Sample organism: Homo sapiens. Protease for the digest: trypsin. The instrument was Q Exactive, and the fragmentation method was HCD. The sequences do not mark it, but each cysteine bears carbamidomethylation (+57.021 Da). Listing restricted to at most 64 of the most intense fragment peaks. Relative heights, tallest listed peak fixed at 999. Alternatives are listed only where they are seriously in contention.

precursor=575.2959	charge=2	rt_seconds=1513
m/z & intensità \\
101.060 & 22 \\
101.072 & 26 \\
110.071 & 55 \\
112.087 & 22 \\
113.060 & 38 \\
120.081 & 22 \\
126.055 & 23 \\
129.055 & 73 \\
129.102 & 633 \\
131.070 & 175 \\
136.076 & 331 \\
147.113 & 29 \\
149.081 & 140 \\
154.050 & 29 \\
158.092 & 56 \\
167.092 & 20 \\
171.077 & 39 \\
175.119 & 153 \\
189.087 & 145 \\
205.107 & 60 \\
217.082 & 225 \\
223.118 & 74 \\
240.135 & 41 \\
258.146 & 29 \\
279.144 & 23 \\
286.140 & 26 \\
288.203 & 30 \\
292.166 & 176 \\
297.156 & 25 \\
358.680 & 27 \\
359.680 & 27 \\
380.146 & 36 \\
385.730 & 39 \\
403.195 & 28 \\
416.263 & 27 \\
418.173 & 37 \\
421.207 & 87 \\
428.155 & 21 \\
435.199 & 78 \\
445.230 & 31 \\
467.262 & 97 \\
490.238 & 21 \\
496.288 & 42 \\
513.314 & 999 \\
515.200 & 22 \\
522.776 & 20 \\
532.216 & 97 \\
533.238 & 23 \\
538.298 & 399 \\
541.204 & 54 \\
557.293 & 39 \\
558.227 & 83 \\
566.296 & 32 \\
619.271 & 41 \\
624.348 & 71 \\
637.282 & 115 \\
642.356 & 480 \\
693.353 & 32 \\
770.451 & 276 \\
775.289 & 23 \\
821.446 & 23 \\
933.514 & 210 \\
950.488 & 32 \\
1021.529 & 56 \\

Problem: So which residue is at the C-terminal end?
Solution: Arginine [R].

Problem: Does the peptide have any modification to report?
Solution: Negative.

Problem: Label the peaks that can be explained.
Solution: 175.119 -> y1, 416.263 -> y4, 513.314 -> y5, 642.356 -> y6, 770.451 -> y7, 385.730 -> y7++, 933.514 -> y8, 467.262 -> y8++, 217.082 -> b2, 380.146 -> b3, 637.282 -> b5, 158.092 -> y1-NH3, 496.288 -> y5-NH3, 624.348 -> y6-H2O, 522.776 -> y9-H2O++, 619.271 -> b5-H2O, 189.087 -> a2, 566.296 -> p-H2O++, 240.135 -> KE-H2O internal, 258.146 -> KE internal, 292.166 -> YK internal, 403.195 -> EYK-H2O internal, 421.207 -> EYK internal, 112.087 -> imm(R-NH3), 136.076 -> imm(Y)

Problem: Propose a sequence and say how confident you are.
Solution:
  SEYKEPGIAR (very strong)